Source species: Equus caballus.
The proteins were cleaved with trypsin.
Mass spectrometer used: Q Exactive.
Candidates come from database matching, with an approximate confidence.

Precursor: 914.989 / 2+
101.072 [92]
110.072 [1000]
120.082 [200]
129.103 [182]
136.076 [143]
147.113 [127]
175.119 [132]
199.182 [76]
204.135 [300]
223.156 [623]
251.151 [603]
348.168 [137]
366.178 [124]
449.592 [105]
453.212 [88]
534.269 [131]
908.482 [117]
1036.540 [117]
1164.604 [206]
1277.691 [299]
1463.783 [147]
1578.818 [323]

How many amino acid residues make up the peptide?
It contains 15 residues.

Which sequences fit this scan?
HLDSVLQQLQTEVYR (prob. 99%)

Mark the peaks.
175.12,y1
908.48,y7
1036.54,y8
1164.60,y9
1277.69,y10
1463.78,y12
1578.82,y13
251.15,b2
366.18,b3
453.21,b4
348.17,b3-H2O
534.27,b5-H2O
223.16,a2
101.07,imm(Q)
110.07,imm(H)
136.08,imm(Y)

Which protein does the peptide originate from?
Insulin-like growth factor-binding protein 6 (IGFBP6, A0A9L0RQ35), residues 193 to 207 (other genes whose proteins hold it: 1).

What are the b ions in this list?
b2, b3 and b4.

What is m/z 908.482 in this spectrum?
m/z 908.482: y7, the last 7 residues (LQTEVYR), charge 1+.

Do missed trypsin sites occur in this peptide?
Missed cleavages: none.